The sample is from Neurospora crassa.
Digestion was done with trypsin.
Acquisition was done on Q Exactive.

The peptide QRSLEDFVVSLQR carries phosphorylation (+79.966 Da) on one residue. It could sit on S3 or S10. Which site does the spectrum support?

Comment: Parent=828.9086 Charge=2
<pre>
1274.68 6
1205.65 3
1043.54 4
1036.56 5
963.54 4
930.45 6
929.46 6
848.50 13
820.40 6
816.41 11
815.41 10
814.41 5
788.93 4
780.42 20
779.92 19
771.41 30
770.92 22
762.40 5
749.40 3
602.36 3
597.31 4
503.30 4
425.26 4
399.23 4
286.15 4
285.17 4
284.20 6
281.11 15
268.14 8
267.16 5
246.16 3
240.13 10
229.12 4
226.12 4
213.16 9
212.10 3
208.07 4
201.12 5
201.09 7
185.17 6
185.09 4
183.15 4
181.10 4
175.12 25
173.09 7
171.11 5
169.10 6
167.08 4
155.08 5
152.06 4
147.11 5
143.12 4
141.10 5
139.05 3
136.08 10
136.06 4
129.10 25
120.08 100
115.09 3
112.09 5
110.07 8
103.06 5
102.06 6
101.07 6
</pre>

The evidence from y4 at 503.30, y7 at 848.50 and y8 at 963.54 fits S3 and not S10. The peptide is QRS(ph)LEDFVVSLQR, with the modification on S3.

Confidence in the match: 0.99
Annotated peaks: a1 (101.07) | immonium E (102.06) | immonium R-NH3 (112.09) | immonium F (120.08) | y1 (175.12) | b2-H2O (267.16) | b2-NH3 (268.14) | b2 (285.17) | y2-NH3 (286.15) | y4 (503.30) | y5 (602.36) | p-H3PO4++ (779.92) | p-H3PO4++ isotope (780.42) | p-NH3++ (820.40) | y7 (848.50) | y8 (963.54) | y10 (1205.65) | y11-H3PO4 (1274.68)